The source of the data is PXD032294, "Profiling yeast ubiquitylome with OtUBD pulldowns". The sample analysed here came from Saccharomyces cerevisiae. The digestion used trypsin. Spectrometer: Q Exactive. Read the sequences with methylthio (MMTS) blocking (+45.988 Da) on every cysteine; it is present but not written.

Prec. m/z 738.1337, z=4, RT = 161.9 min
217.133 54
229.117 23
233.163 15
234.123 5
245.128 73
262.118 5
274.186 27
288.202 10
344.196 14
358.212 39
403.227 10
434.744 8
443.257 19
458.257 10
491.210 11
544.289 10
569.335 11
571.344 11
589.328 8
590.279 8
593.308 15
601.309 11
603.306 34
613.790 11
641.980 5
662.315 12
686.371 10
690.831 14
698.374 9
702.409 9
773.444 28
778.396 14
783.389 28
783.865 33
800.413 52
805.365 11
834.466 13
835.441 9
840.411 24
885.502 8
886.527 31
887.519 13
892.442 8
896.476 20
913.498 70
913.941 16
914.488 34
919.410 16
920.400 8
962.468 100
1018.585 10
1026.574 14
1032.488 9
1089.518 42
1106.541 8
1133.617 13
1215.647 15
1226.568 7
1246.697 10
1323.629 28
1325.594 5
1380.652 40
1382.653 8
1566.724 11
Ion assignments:
| m/z | ion |
|---|---|
| 274.186 | y2 |
| 403.227 | y3 |
| 603.306 | y5 |
| 805.365 | y7 |
| 919.410 | y8 |
| 1032.488 | y9 |
| 1089.518 | y10 |
| 1226.568 | y11 |
| 613.790 | y11++ |
| 1323.629 | y12 |
| 662.315 | y12++ |
| 1380.652 | y13 |
| 690.831 | y13++ |
| 1566.724 | y14 |
| 783.865 | y14++ |
| 840.411 | y15++ |
| 913.941 | y16++ |
| 962.468 | y17++ |
| 641.980 | y17+++ |
| 458.257 | b4 |
| 571.344 | b5 |
| 686.371 | b6 |
| 800.413 | b7 |
| 913.498 | b8 |
| 1026.574 | b9 |
| 783.389 | b7-NH3 |
| 896.476 | b8-NH3 |
| 885.502 | a8 |
| 217.133 | internal PF-CO |
| 229.117 | internal LD |
| 245.128 | internal PF |
| 358.212 | internal LPF |
| 544.289 | internal PFLW |
| 601.309 | internal PFLWG |
Assignment: SKEILDNILPFLWGPHGLNSDAEEVR
P(correct): 0.99
Alternatives: nothing close
Elemental formula: C133H205N35O41 | Calculated monoisotopic mass: 2948.5032 Da | Backbone bonds with an ion: 19 of 25 | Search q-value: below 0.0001 | Taxon: Saccharomyces cerevisiae | Measured neutral mass: 2948.506 Da